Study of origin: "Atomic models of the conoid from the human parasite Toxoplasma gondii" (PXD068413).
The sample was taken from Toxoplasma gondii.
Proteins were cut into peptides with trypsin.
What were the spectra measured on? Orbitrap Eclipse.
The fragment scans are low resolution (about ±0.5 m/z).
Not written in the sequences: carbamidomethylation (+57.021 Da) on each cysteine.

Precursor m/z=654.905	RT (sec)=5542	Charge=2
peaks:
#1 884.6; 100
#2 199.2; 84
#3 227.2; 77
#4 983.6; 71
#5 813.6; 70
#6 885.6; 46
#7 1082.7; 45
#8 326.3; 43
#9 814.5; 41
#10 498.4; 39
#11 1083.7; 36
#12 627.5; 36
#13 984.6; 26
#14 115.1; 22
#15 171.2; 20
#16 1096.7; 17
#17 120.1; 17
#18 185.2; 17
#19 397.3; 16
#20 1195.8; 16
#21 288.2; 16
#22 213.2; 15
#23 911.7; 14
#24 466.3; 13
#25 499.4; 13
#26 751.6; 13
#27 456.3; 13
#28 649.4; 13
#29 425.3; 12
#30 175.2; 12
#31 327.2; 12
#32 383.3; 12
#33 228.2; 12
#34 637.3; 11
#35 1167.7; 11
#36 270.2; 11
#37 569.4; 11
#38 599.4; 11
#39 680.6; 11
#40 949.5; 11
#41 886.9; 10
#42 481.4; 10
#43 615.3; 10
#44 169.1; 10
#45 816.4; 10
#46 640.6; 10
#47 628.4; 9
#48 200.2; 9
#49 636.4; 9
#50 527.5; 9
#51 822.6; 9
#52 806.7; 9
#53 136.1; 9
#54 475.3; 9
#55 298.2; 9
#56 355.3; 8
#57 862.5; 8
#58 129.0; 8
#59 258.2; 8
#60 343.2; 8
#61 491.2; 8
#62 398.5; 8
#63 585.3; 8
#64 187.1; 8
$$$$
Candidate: LIVVAWEPLIR
Match confidence: firm
PTMs: none | Chemical formula: C64H105N15O14 | Theoretical neutral mass: 1307.7965 Da | Share of listed intensity explained: 65% | Backbone bonds with an ion: 9 of 10 | Source protein: Myosin E (TGME49_239560, A0A125YIV9) | Protein's organism: Toxoplasma gondii | Measured neutral mass: 1307.795 Da | Stretches of unproven order: P8-L9
Matched peaks: 175.2: y1, 199.2: a2, 227.2: b2, 270.2: y2-H2O, 288.2: y2, 326.3: b3, 383.3: y3-H2O, 397.3: a4, 425.3: b4, 481.4: y4-NH3, 498.4: y4, 499.4: y4 isotope, 627.5: y5, 628.4: y5 isotope, 813.6: y6, 814.5: y6 isotope, 884.6: y7, 885.6: y7 isotope, 983.6: y8, 984.6: y8 isotope, 1082.7: y9, 1083.7: y9 isotope, 1195.8: y10